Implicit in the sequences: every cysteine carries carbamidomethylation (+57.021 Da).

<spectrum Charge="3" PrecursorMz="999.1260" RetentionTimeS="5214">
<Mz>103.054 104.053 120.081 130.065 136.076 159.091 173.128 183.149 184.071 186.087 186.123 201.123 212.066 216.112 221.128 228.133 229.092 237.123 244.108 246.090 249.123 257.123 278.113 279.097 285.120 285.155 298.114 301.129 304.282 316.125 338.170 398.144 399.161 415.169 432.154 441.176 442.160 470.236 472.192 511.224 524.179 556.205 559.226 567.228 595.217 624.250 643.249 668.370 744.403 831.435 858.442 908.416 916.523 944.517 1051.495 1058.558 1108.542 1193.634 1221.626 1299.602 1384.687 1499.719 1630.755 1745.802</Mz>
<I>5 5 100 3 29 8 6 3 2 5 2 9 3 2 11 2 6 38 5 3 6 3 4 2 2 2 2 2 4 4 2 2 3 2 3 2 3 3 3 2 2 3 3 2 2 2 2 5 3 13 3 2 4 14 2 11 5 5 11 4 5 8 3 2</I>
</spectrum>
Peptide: ISPDRVYINYYDMNAANVGWNNSTFA
Conf.: almost certain
Molecular formula: C134H191N35O42S; Error: -1.5 ppm; Explained intensity: 85%; Backbone bonds with an ion: 13 of 25; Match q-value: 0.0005; Species: Homo sapiens; Order taken from the database: I1-S2, P3-R5, N14-A15, A16-S23, F25-A26
Fragment annotation: 120.08 [imm. F] | 237.12 [y2] | 136.08 [imm. Y] | 944.52 [b8] | 831.44 [b7] | 1221.63 [b10] | 1058.56 [b9] | 221.13 [TF-CO internal] | 201.12 [b2] | 159.09 [imm. W] | 1499.72 [b12] | 229.09 [NN internal] | 173.13 [a2] | 249.12 [TF internal] | 668.37 [b6] | 244.11 [GW internal] | 1384.69 [b11] | 104.05 [imm. M] | 186.09 [NA internal] | 1193.63 [a10] | 316.13 [NNS internal] | 278.11 [NY internal] | 916.52 [a8] | 432.15 [DMNA internal] | 1630.76 [b13] | 246.09 [MN internal] | 442.16 [YYD internal] | 472.19 [GWNN internal] | 744.40 [PDRVYI internal] | 556.21 [NYYD internal] | 257.12 [NAA internal] | 279.10 [YD internal] | 908.42 [b15 2+] | 415.17 [WNN internal] | 298.11 [NNS-H2O internal] | 338.17 [y3] | 216.11 [GW-CO internal] | 441.18 [NYY internal] | 301.13 [WN internal] | 285.16 [b5 2+] | 524.18 [YDMN internal] | 228.13 [IN internal]

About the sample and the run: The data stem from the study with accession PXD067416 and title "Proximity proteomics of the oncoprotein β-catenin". The biological source of the sample is Homo sapiens. Experimental condition: strain: HEK293T; material: cells, streptavidin pull-down of biotinylated proteins; treatment: biotin; dose: 500 µM biotin; time: 0.5 h biotin labelling; medium: DMEM with 10% fetal bovine serum. Proteolysis: trypsin. Instrument = LTQ Orbitrap Velos; fragmentation = HCD.